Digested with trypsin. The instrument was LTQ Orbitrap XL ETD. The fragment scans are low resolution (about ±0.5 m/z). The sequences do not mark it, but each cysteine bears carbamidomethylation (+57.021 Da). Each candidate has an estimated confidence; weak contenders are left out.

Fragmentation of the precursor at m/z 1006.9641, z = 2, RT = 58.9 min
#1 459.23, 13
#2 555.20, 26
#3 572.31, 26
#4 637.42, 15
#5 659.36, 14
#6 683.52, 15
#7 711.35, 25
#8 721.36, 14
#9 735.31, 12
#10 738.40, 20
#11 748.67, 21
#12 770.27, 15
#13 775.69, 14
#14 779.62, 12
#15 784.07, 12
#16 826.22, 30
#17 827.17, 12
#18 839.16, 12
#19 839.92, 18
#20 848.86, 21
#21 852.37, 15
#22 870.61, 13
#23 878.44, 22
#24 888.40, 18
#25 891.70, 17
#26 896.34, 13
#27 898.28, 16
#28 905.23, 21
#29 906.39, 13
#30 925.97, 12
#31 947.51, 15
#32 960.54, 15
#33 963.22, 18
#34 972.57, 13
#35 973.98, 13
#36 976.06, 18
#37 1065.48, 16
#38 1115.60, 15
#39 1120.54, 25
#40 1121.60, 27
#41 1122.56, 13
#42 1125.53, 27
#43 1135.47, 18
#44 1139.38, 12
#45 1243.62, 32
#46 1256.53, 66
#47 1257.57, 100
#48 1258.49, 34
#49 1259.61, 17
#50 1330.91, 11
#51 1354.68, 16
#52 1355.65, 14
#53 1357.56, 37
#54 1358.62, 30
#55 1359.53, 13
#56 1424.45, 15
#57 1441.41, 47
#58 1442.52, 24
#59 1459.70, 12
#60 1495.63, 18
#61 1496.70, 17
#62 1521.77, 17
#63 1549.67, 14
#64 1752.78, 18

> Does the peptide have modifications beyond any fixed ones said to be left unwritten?
No, nothing to report.

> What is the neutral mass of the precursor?
From (m/z − 1.00728) × 2 we get 2011.914 Da.

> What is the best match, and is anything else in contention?
1. ELTDISTQLNQSQYMNQ (confidence 0.99)

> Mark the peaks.
y4 555.20, y6 +SQ 770.27, y7 +Q 898.28, y9 +LN 1125.53, y11 +TQ 1354.68, y12 +S 1441.41, b4 459.23, b5 +I 572.31, b6 +S 659.36, b8 +TQ 888.40, b10 +LN 1115.60, b11 +Q 1243.62, b15 1752.78, y11 iso1 1355.65, y12 iso1 1442.52